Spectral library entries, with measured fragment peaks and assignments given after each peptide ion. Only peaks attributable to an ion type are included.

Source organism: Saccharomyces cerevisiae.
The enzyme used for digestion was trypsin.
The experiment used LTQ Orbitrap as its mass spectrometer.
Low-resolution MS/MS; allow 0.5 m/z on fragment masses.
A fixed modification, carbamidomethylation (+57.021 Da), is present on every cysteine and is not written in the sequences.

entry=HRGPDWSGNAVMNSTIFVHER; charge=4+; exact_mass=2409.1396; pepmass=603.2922
# M/Z	Relative	annotation
282.30	37	b5 2+
418.74	15	b7 2+
441.27	28	y3
504.33	46	b9 2+ or b14 3+
540.08	100	b10 2+
563.48	15	b5
589.30	71	b11 2+
617.54	23	y10 2+
655.12	27	b12 2+ or y17 3+
667.18	40	y11 2+
687.42	82	y5
688.47	15	y5 iso1
702.82	20	y12 2+ or b13-H2O 2+
712.08	24	b13 2+
755.51	16	b14 2+
787.90	26	y14 2+
800.51	22	y6
805.91	20	b15 2+
862.51	21	b16 2+
924.65	51	y16 2+
985.82	11	b18 2+
//
Match confidence: confident